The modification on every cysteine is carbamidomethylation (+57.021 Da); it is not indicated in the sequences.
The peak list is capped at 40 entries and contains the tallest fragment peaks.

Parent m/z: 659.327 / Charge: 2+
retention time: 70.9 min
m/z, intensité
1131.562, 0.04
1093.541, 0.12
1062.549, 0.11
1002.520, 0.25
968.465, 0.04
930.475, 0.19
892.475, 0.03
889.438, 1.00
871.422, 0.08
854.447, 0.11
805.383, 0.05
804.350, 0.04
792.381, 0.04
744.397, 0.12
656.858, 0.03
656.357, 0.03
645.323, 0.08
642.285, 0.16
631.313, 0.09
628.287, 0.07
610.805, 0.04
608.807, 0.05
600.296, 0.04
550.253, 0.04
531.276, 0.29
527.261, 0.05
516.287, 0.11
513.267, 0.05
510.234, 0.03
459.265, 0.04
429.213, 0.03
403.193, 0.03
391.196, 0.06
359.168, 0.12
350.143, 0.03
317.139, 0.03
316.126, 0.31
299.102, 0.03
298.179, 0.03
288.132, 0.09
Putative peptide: WEIPFNPADTK
Assignment confidence: almost certain
Modifications: none
Elemental formula: C62H88N14O18
Calculated mass: 1316.6401 Da
Matched intensity: 63%
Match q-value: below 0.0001
Neutral mass: 1316.639 Da
Interpreted peaks:
* 531.276 = y5
* 645.323 = y6
* 792.381 = y7
* 889.438 = y8
* 1002.520 = y9
* 1131.562 = y10
* 316.126 = b2
* 429.213 = b3
* 513.267 = y5-H2O
* 628.287 = y6-NH3
* 871.422 = y8-H2O
* 288.132 = a2
* 359.168 = internal PFN
* 527.261 = internal PFNPA
* 642.285 = internal PFNPAD

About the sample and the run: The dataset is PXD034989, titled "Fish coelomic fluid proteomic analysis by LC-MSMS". Proteins were proteolysed with trypsin. Measured on timsTOF Pro.